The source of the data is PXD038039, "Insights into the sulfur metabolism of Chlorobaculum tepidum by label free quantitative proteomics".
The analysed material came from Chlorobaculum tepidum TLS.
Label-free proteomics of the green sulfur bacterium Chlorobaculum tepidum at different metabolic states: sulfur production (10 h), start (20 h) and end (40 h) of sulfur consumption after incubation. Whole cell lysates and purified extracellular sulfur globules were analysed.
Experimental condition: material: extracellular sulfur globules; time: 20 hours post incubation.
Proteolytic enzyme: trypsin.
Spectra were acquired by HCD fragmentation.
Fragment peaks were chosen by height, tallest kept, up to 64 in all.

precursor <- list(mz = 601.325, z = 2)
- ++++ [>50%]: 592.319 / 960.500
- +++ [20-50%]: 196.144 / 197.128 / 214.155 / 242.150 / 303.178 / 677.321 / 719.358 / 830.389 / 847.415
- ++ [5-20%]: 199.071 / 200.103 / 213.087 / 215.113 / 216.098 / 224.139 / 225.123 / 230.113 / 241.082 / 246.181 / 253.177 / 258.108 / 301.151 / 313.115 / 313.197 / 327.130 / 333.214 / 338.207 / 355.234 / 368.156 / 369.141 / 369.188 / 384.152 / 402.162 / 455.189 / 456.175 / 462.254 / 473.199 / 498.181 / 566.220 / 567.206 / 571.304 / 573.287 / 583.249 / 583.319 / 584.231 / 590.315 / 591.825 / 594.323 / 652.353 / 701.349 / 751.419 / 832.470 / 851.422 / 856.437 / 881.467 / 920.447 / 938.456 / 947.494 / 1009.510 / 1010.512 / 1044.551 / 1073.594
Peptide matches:
* QILSVEGEQAK (0.75)
Precursor neutral mass: 1200.635 Da
Interpreted peaks: p-H2O^2 = 592.319; y_9 = 960.500; a_2 = 214.155; y_8 = 847.415; y_8-NH3 = 830.389; b_2 = 242.150; b_2-H2O = 224.139; b_3 = 355.234; b_2-NH3 = 225.123; b_3-NH3 = 338.207; b_8 = 856.437